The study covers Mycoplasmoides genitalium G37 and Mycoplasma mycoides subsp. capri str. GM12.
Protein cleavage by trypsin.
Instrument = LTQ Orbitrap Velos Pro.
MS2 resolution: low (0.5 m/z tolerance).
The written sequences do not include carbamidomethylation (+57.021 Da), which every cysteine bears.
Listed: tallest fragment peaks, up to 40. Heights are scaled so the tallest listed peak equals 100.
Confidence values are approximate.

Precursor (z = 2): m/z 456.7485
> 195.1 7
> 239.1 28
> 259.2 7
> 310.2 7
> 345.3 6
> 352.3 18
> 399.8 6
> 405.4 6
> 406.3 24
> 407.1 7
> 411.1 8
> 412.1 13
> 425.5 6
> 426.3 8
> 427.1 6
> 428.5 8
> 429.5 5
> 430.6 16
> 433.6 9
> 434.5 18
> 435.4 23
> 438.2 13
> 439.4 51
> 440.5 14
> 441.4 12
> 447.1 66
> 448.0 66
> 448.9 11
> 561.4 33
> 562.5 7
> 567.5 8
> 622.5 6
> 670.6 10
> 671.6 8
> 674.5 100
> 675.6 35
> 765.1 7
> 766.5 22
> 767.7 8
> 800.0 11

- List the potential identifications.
  THLNTAQK, 0.99

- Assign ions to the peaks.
  239.1  b2
352.3  b3
406.3  y7 2+
448.0  prec-H2O 2+
561.4  y5
562.5  y5 iso1
567.5  b5
674.5  y6
675.6  y6 iso1
766.5  b7
767.7  b7 iso1

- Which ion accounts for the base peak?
  That peak, m/z 674.5, is y6: the last 6 residues (LNTAQK), charge 1+.

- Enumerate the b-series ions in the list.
  b2, b3, b5 and b7.